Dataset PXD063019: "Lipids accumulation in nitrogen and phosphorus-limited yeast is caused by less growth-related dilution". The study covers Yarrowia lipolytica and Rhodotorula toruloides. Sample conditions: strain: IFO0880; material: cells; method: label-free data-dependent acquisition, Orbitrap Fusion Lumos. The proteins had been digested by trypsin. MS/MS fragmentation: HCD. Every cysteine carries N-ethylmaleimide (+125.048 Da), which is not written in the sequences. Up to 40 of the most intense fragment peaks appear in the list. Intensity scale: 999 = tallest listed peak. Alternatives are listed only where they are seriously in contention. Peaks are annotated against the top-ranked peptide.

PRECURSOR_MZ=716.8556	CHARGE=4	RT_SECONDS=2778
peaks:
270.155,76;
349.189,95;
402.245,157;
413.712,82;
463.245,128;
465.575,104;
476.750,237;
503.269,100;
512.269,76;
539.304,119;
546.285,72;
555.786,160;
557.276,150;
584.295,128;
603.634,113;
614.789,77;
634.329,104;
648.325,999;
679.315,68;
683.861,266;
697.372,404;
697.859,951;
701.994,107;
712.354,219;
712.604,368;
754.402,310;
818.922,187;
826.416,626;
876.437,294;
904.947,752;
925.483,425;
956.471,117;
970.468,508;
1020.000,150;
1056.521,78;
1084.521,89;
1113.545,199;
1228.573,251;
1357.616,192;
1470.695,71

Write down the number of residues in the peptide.
28 amino acid residues.

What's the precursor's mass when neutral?
2863.393 Da, calculated as (m/z − 1.00728) × 4.

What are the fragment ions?
402.245: y4; 539.304: y5 +H; 270.155: y5 2+; 697.372: y7 +GT; 349.189: y7 2+; 826.416: y8 +E; 413.712: y8 2+; 925.483: y9 +V; 463.245: y9 2+; 1056.521: y10 +M; 1113.545: y11 +G; 557.276: y11 2+; 1228.573: y12 +D; 614.789: y12 2+; 1357.616: y13 +E; 679.315: y13 2+; 1470.695: y14 +L; 476.750: b9 2+; 512.269: b10 2+ +A; 555.786: b11 2+ +S; 584.295: b12 2+ +G; 648.325: b13 2+ +Q; 697.859: b14 2+ +V; 465.575: b14 3+; 754.402: b15 2+ +L; 503.269: b15 3+; 818.922: b16 2+ +E; 546.285: b16 3+; 876.437: b17 2+ +D; 904.947: b18 2+ +G; 603.634: b18 3+; 970.468: b19 2+ +M; 1020.000: b20 2+ +V; 1084.521: b21 2+ +E; 712.354: precursor-H2O 4+; 712.604: precursor-NH3 4+

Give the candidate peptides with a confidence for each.
1. RARPVAEGDASGQVLEDGMVEGTHGGLR (prob. 99%)

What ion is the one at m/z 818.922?
Assignment for m/z 818.922: b16 2+, i.e. the first 16 residues (RARPVAEGDASGQVLE), charge 2+.